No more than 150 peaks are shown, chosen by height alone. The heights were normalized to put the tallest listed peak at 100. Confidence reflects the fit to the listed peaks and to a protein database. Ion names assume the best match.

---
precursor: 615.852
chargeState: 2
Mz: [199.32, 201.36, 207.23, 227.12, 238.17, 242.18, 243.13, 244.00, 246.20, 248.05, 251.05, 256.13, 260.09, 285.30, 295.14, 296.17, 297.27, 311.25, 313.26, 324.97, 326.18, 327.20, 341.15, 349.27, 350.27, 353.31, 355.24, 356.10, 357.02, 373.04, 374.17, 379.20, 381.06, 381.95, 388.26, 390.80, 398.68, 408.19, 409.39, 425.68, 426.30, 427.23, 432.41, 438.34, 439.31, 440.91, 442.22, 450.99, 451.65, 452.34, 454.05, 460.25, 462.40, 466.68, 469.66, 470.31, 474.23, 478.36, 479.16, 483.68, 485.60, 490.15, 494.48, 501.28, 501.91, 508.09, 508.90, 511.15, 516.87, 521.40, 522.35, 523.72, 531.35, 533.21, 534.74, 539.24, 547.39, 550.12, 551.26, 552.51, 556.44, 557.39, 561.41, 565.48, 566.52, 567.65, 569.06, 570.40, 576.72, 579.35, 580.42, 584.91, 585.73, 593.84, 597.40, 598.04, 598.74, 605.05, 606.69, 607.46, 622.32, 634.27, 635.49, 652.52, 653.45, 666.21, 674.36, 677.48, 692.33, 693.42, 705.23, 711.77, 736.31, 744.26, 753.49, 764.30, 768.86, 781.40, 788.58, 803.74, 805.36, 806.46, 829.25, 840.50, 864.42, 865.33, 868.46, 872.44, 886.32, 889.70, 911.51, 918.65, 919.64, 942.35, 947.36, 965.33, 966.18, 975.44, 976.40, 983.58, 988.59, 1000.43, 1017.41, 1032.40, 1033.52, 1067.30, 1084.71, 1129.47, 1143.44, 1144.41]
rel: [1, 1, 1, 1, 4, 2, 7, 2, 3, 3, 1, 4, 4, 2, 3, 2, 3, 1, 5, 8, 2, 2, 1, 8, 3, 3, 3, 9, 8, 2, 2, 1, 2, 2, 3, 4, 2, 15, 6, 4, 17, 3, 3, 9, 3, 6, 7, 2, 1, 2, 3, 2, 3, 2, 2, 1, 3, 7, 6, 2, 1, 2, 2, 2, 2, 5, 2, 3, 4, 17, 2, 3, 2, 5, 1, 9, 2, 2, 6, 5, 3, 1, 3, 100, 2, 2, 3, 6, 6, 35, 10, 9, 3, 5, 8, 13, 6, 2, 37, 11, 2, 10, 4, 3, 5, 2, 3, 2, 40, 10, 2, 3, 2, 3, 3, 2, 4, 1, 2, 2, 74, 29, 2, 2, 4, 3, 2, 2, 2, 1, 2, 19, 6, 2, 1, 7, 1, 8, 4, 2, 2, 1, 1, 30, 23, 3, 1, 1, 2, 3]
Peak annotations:
248.05: y2
349.27: y3
579.35: y5
692.33: y6
805.36: y7
918.65: y8
975.44: y9
1032.40: y10
565.48: y11 2+
256.13: b3
426.30: b5
539.24: b6
753.49: b8
674.36: y6-H2O
295.14: b4-H2O
408.19: b5-H2O
521.40: b6-H2O
634.27: b7-H2O
864.42: b9-H2O
606.69: precursor-H2O 2+
427.23: b5 iso1
522.35: b6-H2O iso1
580.42: y5 iso1
693.42: y6 iso1
806.46: y7 iso1
865.33: b9-H2O iso1
919.64: y8 iso1
976.40: y9 iso1
1033.52: y10 iso1
Possible peptides:
#1 TPGGLLLTETTK (99%)
Intensity explained: 58%
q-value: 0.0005
Measured neutral mass: 1229.689 Da
Order not fixed by the main ion series: T11-K12

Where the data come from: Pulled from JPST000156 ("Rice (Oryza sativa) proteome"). This sample is of Oryza sativa origin. Conditions of this sample: material: undifferentiated cultured cells; extract: tryptic digest; fraction: SCX fraction 2. The proteins had been digested by trypsin. Acquisition was done on LTQ Orbitrap. Expect fragment mass errors of up to 0.5 m/z.